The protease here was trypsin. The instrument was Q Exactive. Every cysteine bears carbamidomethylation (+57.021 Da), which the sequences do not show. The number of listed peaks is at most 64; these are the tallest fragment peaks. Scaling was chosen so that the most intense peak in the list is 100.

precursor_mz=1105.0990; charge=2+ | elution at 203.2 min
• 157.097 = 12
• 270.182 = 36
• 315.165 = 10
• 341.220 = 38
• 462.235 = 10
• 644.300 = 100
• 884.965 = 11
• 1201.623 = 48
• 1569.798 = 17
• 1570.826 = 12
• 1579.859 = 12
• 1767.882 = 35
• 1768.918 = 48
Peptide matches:
* (carb)-LLATPTPLGTPLYAIPEENR | about even, 40%
Observed mass: 2208.183 Da
Peaks accounted for: {"b1": 157.097, "b2": 270.182, "b3": 341.220, "y5": 644.300, "y10": 1201.623}